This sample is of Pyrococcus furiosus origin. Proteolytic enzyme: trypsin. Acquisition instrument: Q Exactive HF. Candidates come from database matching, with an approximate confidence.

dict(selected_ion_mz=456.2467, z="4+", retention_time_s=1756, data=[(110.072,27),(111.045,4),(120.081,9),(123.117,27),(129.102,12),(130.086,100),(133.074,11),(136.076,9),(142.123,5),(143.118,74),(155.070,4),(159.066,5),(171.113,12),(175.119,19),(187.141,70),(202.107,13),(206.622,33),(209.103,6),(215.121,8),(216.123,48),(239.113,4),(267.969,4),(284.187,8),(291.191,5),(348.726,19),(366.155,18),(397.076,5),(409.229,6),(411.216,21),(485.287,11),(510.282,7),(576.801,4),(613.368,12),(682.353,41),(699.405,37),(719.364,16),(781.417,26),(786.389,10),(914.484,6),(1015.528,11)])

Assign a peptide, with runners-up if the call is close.
GITIDVAHTKFETPHR
Match probability: 99%

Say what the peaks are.
  175.119 y1
  409.229 y3
  510.282 y4
  786.389 y6
  914.484 y7
  1015.528 y8
  576.801 y9(2+)
  719.364 y12(2+)
  171.113 b2
  143.118 a2
  110.072 imm. H
  120.081 imm. F

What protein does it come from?
Elongation factor 1-alpha (tuf, Q8U152), residues 68 to 83; the same sequence is also encoded elsewhere (other genes: 1).

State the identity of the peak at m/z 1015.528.
The peak at m/z 1015.528 is assigned to y8, which represents the last 8 residues (TKFETPHR), charge 1+.

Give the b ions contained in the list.
b2.